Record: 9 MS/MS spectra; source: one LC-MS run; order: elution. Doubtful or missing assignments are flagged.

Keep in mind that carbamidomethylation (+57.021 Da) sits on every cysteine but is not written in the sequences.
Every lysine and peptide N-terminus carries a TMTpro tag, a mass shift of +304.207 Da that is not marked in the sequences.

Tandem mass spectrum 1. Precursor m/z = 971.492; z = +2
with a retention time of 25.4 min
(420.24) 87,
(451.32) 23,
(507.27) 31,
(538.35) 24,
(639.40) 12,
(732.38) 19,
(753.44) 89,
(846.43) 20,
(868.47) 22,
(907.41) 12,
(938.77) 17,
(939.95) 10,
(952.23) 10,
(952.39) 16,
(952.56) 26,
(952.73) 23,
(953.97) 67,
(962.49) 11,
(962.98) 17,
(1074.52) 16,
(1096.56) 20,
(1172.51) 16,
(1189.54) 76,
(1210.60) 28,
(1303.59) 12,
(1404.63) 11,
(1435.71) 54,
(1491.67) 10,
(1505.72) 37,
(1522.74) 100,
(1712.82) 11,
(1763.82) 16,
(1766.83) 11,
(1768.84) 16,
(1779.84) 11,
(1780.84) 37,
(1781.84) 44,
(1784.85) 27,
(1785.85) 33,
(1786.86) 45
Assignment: DSPQNNNDNTSK (prob. 99%)
Theoretical neutral mass: 1940.9685 Da
Explained intensity: 63%
Matched peaks:
420.24,b1+
451.32,y1+
507.27,b2+
538.35,y2+
639.40,y3+
732.38,b4+
753.44,y4+
846.43,b5+
868.47,y5+
962.49,precursor-H2O++
962.98,precursor-NH3++
1074.52,b7+
1096.56,y7+
1172.51,b8-NH3+
1189.54,b8+
1210.60,y8+
1303.59,b9+
1404.63,b10+
1435.71,y10+
1491.67,b11+
1505.72,y11-NH3+
1522.74,y11+

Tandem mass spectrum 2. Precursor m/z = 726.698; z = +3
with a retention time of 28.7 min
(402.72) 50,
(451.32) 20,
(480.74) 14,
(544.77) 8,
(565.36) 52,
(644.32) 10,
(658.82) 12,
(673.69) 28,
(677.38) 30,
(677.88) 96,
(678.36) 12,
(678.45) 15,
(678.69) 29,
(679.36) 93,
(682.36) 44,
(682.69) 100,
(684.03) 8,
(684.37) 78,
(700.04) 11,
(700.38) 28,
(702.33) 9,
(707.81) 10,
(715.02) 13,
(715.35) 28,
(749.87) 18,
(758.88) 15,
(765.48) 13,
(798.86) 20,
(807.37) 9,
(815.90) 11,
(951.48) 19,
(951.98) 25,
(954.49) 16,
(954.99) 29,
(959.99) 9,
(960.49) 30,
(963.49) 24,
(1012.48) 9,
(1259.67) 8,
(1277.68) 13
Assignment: ERNTS[Phospho]NNANVENK (prob. 70%); or ERNT[Phospho]SNNANVENK (prob. 20%)
Matched peaks, taking the likeliest candidate:
451.32,y1+
565.36,y2+
644.32,b9-H3PO4++
677.38,y3-NH3+
798.86,b11-NH3++
807.37,b11++

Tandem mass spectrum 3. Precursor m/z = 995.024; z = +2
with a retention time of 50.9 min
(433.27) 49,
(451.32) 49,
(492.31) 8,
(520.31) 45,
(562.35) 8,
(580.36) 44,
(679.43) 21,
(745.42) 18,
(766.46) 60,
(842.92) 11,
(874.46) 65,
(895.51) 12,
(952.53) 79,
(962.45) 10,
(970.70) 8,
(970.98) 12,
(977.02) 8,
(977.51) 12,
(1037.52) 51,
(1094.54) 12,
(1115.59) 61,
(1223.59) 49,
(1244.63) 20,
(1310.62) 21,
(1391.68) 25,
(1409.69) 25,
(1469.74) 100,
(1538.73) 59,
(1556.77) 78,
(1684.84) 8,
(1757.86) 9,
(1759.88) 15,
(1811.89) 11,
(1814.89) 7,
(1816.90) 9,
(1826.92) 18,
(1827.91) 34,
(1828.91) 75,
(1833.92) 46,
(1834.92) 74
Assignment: QSPQEYGESVEK (prob. 99%)
Theoretical neutral mass: 1988.0348 Da
Explained intensity: 72%
Matched peaks:
433.27,b1+
451.32,y1+
492.31,a2+
520.31,b2+
562.35,y2-H2O+
580.36,y2+
679.43,y3+
745.42,b4+
766.46,y4+
874.46,b5+
895.51,y5+
952.53,y6+
1037.52,b6+
1094.54,b7+
1115.59,y7+
1223.59,b8+
1244.63,y8+
1310.62,b9+
1391.68,b10-H2O+
1409.69,b10+
1469.74,y10+
1538.73,b11+
1556.77,y11+

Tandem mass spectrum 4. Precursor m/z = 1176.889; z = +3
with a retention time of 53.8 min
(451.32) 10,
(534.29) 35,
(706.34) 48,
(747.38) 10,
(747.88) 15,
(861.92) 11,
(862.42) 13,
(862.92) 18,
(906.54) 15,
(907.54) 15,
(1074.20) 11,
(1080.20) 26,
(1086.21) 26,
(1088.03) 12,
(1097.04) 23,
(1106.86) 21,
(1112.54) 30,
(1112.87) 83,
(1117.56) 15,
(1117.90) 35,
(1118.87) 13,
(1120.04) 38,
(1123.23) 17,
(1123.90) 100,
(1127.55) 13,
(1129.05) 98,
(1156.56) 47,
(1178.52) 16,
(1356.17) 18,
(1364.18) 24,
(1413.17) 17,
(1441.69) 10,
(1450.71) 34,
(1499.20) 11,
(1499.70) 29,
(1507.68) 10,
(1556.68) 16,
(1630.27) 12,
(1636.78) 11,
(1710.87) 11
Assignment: NDGDGNKS[Phospho]DNDM[Oxidation]LGQQNDLNNNK (prob. 90%)
Theoretical neutral mass: 3527.6406 Da
Explained intensity: 19%
Matched peaks:
451.32,y1+
534.29,b2+
706.34,b4+
747.38,b9-H3PO4++
747.88,b9-H3PO4++ isotope
861.92,b11-H3PO4++
862.42,b11-H3PO4++ isotope
862.92,b11-H3PO4++ 2nd isotope
906.54,y5+
907.54,y5+ isotope

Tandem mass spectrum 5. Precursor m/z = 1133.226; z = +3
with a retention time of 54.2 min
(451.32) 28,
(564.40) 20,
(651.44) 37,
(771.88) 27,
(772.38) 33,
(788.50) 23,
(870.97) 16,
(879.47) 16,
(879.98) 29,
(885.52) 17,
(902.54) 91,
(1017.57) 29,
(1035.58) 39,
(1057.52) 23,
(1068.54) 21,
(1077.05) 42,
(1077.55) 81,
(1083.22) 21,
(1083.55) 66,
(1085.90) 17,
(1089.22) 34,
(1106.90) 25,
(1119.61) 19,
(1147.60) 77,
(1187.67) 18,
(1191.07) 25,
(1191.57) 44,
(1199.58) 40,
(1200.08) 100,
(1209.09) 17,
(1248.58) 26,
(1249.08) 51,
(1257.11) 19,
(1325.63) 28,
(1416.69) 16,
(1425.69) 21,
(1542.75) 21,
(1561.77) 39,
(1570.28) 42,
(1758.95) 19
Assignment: NETVRNEPS[Phospho]NDITNNQGIDNHSLK (prob. 90%)
Theoretical neutral mass: 3396.6556 Da
Explained intensity: 67%
Matched peaks:
451.32,y1+
564.40,y2+
651.44,y3+
771.88,b11-H3PO4++
772.38,b11-H3PO4++ isotope
788.50,y4+
870.97,y13-NH3++
879.47,y13++
879.98,y13++ isotope
885.52,y5-NH3+
902.54,y5+
1017.57,y6+
1077.05,y17-H3PO4++
1077.55,y17-H3PO4++ isotope
1119.61,a7+
1147.60,b7+
1187.67,y8+
1199.58,b19-H3PO4++
1200.08,b19-H3PO4++ isotope
1248.58,b19++
1249.08,b19++ isotope
1325.63,y20++
1416.69,y22-H2O++
1425.69,y22++
1542.75,b11-H3PO4+

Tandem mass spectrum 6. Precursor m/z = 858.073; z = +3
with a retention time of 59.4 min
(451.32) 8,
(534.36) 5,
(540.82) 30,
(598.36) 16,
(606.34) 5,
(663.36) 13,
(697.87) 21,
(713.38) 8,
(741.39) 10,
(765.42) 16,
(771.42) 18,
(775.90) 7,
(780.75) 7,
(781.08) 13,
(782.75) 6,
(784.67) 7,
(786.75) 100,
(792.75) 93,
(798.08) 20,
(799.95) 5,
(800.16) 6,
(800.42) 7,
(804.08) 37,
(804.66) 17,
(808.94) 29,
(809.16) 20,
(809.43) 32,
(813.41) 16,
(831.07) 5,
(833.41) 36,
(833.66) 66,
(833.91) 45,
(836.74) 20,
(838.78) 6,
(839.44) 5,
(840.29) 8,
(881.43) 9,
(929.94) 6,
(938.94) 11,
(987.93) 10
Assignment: NKNDMNS[Phospho]SS[Phospho]LDM[Oxidation]K (prob. 75%); or NKNDMNS[Phospho]S[Phospho]SLDM[Oxidation]K (prob. 10%); or NKNDMNSS[Phospho]S[Phospho]LDM[Oxidation]K (prob. 10%)
Matched peaks, taking the likeliest candidate:
451.32,y1+
534.36,y2-CH4SO+
540.82,b4++
598.36,y2+
606.34,b5++
663.36,b6++
697.87,b7-H3PO4++
713.38,y3+
741.39,b8-H3PO4++
836.74,precursor-CH4SO+++
881.43,b10-H3PO4++
938.94,b11-H3PO4++
987.93,b11++

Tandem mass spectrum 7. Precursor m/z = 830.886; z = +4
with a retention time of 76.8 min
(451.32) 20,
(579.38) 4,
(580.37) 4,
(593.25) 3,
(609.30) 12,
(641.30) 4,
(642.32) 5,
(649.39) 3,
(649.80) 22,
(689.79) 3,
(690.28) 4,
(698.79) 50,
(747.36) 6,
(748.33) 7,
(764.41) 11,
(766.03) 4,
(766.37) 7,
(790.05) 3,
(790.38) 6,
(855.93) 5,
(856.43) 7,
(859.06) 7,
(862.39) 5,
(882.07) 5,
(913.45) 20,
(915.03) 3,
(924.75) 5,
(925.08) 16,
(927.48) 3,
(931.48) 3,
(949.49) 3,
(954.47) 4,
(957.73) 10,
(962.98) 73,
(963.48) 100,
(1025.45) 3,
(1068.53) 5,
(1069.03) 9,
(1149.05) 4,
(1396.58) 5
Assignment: NNSHLM[Oxidation]EHSNLLDVPNCYDS[Phospho]EK (prob. 90%)
Theoretical neutral mass: 3319.5136 Da
Explained intensity: 85%
Matched peaks:
451.32,y1+
580.37,y2+
593.25,y6++
609.30,b13+++
649.39,y3-H3PO4+
649.80,y8-H3PO4++
689.79,y8-H2O++
690.28,y8-NH3++
698.79,y8++
747.36,y3+
748.33,y9++
764.41,y4-H3PO4+
766.03,b17+++
766.37,b17+++ isotope
790.38,b11-H2O++
855.93,b12++
856.43,b12++ isotope
862.39,y4+
913.45,b13++
927.48,y5-H3PO4+
954.47,b14-NH3++
962.98,b14++
963.48,b14++ isotope
1025.45,y5+
1068.53,b16++
1069.03,b16++ isotope
1396.58,y8+

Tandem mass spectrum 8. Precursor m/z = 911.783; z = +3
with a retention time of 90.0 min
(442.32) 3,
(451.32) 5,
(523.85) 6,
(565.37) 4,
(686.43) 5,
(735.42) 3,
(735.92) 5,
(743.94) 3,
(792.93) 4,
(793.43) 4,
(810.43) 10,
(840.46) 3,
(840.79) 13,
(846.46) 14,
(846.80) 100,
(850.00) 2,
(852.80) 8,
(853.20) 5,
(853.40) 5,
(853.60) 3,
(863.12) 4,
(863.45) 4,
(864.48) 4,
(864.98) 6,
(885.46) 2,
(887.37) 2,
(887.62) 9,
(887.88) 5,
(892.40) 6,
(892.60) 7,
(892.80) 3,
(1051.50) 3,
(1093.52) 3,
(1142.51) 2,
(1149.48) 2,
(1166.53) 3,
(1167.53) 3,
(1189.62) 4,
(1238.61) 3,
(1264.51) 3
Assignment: YINDGS[Phospho]DDLET[Phospho]YKK (prob. 99%)
Theoretical neutral mass: 2732.3169 Da
Explained intensity: 23%
Matched peaks:
442.32,y2++
451.32,y1+
523.85,y3++
565.37,y4-H3PO4++
686.43,y6-H3PO4++
735.42,y6++
735.92,y6++ isotope
743.94,y7-H3PO4++
792.93,y7++
793.43,y7++ isotope
810.43,b4+
1051.50,b7-H3PO4+
1149.48,b7+
1166.53,b8-H3PO4+
1167.53,b8-H3PO4+ isotope
1264.51,b8+

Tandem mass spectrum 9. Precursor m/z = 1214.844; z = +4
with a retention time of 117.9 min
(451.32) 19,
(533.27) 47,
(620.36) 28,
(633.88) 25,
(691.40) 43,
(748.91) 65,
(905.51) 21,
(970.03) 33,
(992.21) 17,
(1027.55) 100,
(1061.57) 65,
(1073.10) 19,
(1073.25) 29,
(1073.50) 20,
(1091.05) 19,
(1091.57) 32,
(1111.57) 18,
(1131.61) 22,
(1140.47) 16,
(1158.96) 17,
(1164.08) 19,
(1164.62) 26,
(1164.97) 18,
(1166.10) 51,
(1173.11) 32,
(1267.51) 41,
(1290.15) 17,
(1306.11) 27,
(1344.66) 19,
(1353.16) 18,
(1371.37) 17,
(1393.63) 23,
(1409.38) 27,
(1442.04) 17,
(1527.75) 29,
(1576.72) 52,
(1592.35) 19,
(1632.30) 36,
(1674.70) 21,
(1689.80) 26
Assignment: VTDVKDDDSLLEDQYSFGNKPIVYEEES[Phospho]DAGETR (prob. 90%)
Theoretical neutral mass: 4855.3423 Da
Explained intensity: 61%
Matched peaks:
533.27,y5+
620.36,b3+
633.88,b6++
691.40,b7++
748.91,b8++
905.51,b11++
970.03,b12++
1027.55,b13++
1061.57,b20+++
1091.57,b14++
1131.61,b22+++
1173.11,b15++
1267.51,y11-H3PO4+
1290.15,b17++
1353.16,y21-H3PO4++
1393.63,y21-NH3++
1442.04,b29+++
1527.75,b32+++
1576.72,y14-H3PO4+
1674.70,y14+

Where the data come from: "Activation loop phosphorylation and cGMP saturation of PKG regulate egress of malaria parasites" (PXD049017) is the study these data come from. The material is from Plasmodium falciparum 3D7. Sample details: strain: 3D7; material: schizonts; treatment: compound 2 for 2 h then washout for 15 min; extract: phosphopeptides (SMOAC TiO2 and Fe-NTA), high pH reversed-phase fraction; tmt mix: PKG-GFP control, pkg T695A and pkg T695E lines (rapamycin treated), 3 biological x 2 technical replicates; fraction: 4. The proteins were cleaved with trypsin. The fragmentation method was CID, and the measurements were made on Orbitrap Eclipse.